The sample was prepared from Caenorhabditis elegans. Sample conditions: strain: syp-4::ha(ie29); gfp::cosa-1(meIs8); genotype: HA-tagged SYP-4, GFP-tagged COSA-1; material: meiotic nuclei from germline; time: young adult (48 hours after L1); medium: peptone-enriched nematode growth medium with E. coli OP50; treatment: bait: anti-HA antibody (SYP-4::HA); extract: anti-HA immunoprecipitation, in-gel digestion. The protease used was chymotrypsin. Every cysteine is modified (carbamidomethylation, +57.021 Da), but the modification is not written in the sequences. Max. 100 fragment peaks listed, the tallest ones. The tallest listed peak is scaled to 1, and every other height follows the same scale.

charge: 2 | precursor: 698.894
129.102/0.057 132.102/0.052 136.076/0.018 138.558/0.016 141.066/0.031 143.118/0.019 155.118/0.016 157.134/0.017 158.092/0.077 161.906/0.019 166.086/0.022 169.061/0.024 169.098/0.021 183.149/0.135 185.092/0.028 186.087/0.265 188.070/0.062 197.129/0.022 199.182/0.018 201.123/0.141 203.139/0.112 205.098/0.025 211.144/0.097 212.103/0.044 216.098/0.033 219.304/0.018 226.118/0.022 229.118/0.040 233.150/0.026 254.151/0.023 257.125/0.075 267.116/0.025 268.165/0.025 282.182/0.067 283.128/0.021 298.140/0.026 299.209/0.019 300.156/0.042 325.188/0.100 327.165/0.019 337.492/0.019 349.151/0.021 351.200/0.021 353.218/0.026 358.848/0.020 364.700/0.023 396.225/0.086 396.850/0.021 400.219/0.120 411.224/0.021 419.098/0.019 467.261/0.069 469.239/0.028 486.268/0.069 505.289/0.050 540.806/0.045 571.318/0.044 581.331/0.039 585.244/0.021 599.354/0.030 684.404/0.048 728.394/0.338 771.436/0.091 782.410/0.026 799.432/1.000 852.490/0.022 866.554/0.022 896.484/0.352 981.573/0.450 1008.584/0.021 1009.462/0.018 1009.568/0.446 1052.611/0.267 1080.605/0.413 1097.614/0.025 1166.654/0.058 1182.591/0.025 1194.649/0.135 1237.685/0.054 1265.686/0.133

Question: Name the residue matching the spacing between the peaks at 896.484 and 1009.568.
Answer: The separation is 113.084, consistent with leucine or isoleucine (L/I) at residue mass 113.084.

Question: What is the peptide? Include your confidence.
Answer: DITRIEAPIANAL
Confidence in the match: near certain, 99%

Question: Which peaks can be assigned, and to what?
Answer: y1 = 132.102, AN-CO internal = 158.092, AP internal = 169.098, PI-CO internal = 183.149, AN internal = 186.087, a2 = 201.123, y2 = 203.139, PI internal = 211.144, b2 = 229.118, ANA internal = 257.125, API internal = 282.182, EAP internal = 298.140, y3-NH3 = 300.156, APIA internal = 353.218, b6²⁺ = 364.700, PIAN internal = 396.225, b7²⁺ = 400.219, IEAP internal = 411.224, PIANA internal = 467.261, b4-NH3 = 469.239, b4 = 486.268, b9²⁺ = 505.289, b10²⁺ = 540.806, b5 = 599.354, b6 = 728.394, a7 = 771.436, b7-NH3 = 782.410, b7 = 799.432, b8 = 896.484, a9 = 981.573, b9 = 1009.568, a10 = 1052.611, b10 = 1080.605, a11 = 1166.654, b11 = 1194.649, a12 = 1237.685, b12 = 1265.686

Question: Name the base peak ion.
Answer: m/z 799.432 is assigned as b7, that is, the first 7 residues (DITRIEA), charge 1+.